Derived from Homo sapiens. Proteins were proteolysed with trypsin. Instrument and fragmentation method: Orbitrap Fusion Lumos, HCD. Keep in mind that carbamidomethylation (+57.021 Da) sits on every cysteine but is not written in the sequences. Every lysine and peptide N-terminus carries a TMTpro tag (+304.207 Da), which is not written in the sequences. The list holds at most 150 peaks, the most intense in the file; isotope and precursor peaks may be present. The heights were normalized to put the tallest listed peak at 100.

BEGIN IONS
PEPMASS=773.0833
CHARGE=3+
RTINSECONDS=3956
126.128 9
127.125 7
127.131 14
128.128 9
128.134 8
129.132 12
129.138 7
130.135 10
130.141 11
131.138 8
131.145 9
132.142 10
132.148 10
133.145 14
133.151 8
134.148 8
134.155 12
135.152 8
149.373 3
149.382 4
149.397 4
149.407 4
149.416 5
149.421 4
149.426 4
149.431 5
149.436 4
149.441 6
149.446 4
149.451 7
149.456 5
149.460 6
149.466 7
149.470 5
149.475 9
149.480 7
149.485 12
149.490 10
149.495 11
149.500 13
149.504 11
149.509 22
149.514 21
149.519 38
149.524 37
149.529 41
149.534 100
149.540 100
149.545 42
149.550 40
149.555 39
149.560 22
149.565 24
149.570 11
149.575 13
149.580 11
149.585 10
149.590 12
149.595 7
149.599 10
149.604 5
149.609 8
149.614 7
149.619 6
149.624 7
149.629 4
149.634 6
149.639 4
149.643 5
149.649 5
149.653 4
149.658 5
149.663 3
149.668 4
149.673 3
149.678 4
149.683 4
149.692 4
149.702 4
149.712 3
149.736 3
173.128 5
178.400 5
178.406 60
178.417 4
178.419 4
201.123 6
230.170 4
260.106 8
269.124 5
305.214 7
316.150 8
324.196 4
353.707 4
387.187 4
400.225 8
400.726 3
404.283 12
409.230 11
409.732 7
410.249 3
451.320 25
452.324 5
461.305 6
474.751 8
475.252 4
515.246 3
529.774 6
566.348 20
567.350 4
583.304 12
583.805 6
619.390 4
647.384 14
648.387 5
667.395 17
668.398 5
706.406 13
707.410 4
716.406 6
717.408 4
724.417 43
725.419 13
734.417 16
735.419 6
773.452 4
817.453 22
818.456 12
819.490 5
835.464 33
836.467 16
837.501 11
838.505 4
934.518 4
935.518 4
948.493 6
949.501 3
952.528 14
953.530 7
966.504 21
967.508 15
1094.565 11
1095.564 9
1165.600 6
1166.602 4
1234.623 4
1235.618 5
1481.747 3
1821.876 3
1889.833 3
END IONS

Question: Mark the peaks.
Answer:
451.320 → y1 +K
566.348 → y2 +D
667.395 → y3 +T
724.417 → y4 +G
837.501 → y5 +L
952.528 → y6 +D
404.283 → b1 +V
461.305 → b2 +G
647.384 → b3 +W
734.417 → b4 +S
835.464 → b5 +T
966.504 → b6 +M
1094.565 → b7 +Q
1165.600 → b8 +A
706.406 → y4-H2O
353.707 → y4-H2O^2+
819.490 → y5-H2O
410.249 → y5-H2O^2+
934.518 → y6-H2O
716.406 → b4-H2O
817.453 → b5-H2O
948.493 → b6-H2O
1234.623 → b9-H2O
619.390 → a3
316.150 → internal SLD
387.187 → internal ASLD
305.214 → tag ion
126.128 → reporter ion
127.125 → reporter ion
127.131 → reporter ion
128.128 → reporter ion
128.134 → reporter ion
129.132 → reporter ion
129.138 → reporter ion
130.135 → reporter ion
130.141 → reporter ion
131.138 → reporter ion
131.145 → reporter ion
132.142 → reporter ion
132.148 → reporter ion
133.145 → reporter ion
133.151 → reporter ion
134.148 → reporter ion
134.155 → reporter ion
135.152 → reporter ion
452.324 → y1 13C
567.350 → y2 13C
648.387 → b3 13C
668.398 → y3 13C
707.410 → y4-H2O 13C
717.408 → b4-H2O 13C
725.419 → y4 13C
735.419 → b4 13C
818.456 → b5-H2O 13C
836.467 → b5 13C
838.505 → y5 13C
935.518 → y6-H2O 13C
949.501 → b6-H2O 13C
953.530 → y6 13C
967.508 → b6 13C
1095.564 → b7 13C
1166.602 → b8 13C
1235.618 → b9-H2O 13C

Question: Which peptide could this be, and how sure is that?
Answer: VGWSTMQASLDLGTDK
Assignment confidence: very strong

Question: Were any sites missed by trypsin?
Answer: No.

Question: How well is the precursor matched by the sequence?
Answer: Against the calculated m/z of 773.0833, the error is 0.0 ppm.

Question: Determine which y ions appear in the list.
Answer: y1, y2, y3, y4, y5 and y6.

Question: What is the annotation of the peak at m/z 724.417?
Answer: The m/z 724.417 peak is y4, meaning the last 4 residues (GTDK), charge 1+.